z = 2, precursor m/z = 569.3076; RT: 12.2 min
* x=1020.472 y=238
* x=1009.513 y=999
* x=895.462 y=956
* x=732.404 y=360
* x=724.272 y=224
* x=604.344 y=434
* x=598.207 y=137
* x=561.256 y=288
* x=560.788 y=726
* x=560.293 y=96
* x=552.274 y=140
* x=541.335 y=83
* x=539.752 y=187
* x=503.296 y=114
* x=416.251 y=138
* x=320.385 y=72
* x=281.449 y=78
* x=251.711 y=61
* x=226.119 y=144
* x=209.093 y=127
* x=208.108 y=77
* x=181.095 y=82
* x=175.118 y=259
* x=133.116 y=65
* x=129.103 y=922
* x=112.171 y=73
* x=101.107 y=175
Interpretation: KNYQTSQIR (prob. 0.99)
Modifications: none
Formula: C48H80N16O16
Error: +6.0 ppm
Bonds covered: 6 of 8
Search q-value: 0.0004
Source protein: Elongation factor G (SAMN02745219_00901, A0A1M6DGA6)
Position in protein: 2-10
Marked peaks:
101.107: a1
175.118: y1
226.119: b2-NH3
503.296: y4
560.788: prec-NH3 2+
604.344: y5
732.404: y6
895.462: y7
1009.513: y8

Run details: Sampled organism(s): Desulfofundulus sp. TPOSR. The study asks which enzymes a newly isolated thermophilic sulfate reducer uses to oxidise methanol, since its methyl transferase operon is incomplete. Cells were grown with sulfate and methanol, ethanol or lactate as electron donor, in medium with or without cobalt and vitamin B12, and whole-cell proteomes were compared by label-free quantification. Sample details: strain: TPOSR (DSM 110707); genome: GCF_011393055.1; material: cells; treatment: lactate (20 mM) as electron donor; time: mid-exponential phase. Protease for the digest: trypsin. The spectra come from Orbitrap Exploris 480, and fragmentation was by HCD.